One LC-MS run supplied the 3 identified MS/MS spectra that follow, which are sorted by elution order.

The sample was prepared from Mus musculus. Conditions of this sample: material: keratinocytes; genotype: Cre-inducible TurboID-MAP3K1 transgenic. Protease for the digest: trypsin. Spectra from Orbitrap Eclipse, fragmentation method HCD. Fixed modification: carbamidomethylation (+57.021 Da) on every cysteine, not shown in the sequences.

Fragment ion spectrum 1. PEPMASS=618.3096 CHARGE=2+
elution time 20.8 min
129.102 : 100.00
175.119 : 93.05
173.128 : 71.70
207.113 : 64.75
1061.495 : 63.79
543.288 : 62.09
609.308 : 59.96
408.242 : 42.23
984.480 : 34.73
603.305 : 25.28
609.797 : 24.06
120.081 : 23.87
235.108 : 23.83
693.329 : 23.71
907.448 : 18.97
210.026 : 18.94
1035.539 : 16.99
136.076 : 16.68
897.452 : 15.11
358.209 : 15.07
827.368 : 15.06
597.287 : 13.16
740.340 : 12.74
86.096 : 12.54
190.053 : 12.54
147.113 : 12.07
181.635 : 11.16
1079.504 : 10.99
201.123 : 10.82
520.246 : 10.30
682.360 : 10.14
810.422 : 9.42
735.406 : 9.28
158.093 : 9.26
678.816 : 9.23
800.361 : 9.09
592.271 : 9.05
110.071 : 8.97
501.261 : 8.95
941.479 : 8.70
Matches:
- SFSSQRPGVDR - 0.90
Fragment ions: 120.081 is Imm-F | 158.093 is y1-NH3 | 175.119 is y1 | 207.113 is a2 | 235.108 is b2 | 501.261 is y9 2+ | 543.288 is y5 | 609.308 is p-H2O 2+ | 609.797 is p-NH3 2+ | 682.360 is y6-NH3 | 693.329 is b6 | 810.422 is y7-NH3 | 897.452 is y8-NH3 | 984.480 is y9-NH3 | 1061.495 is b10

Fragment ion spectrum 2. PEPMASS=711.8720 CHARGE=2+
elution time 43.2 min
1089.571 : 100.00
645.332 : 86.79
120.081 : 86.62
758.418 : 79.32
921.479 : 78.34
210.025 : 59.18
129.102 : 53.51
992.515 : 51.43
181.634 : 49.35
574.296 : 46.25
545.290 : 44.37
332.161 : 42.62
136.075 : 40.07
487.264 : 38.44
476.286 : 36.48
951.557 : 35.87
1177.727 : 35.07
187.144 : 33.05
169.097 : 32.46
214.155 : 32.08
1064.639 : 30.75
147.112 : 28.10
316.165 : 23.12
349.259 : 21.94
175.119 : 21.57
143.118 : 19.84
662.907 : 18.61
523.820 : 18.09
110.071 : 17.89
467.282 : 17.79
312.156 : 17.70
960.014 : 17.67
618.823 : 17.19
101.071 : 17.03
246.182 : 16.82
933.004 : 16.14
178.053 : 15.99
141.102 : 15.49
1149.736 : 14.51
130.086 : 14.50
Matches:
- VSFPAYLASPAGSR - 0.99
Fragment ions: 120.081 is Imm-F | 136.075 is Imm-Y | 169.097 is b2-H2O | 175.119 is y1 | 316.165 is b3-H2O | 332.161 is internal-SFP | 487.264 is y5 | 545.290 is y11 2+ | 574.296 is y6 | 618.823 is y12 2+ | 645.332 is y7 | 758.418 is y8 | 921.479 is y9 | 992.515 is y10 | 1089.571 is y11

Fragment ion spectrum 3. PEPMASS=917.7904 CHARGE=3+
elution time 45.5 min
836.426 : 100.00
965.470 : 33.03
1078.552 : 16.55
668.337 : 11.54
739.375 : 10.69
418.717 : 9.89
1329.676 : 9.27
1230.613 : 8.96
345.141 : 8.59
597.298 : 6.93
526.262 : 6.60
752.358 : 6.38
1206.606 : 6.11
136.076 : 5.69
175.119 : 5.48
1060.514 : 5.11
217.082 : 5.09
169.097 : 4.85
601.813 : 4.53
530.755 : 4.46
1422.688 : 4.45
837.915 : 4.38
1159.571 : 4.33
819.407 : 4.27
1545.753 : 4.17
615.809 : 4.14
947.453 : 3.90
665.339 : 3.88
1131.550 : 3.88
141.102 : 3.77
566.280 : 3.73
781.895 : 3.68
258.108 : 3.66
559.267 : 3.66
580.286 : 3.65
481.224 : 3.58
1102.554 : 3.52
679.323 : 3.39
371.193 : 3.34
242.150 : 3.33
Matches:
- LGPGGLDDRYSVVSEQLEPAAASTYR - 0.90
Fragment ions: 136.076 is Imm-Y | 141.102 is internal-PA-CO | 169.097 is internal-PA | 175.119 is y1 | 217.082 is internal-SE | 242.150 is internal-QL | 258.108 is internal-EQ | 345.141 is internal-SEQ | 371.193 is internal-EQL | 418.717 is y8 2+ | 526.262 is y4 | 566.280 is b11 2+ | 597.298 is y5 | 615.809 is b12 2+ | 665.339 is b13 2+ | 668.337 is y6 | 739.375 is y7 | 819.407 is y8-NH3 | 836.426 is y8 | 947.453 is y9-H2O | 965.470 is y9 | 1078.552 is y10 | 1131.550 is b11 | 1206.606 is y11 | 1230.613 is b12 | 1329.676 is b13 | 1422.688 is y13 | 1545.753 is b15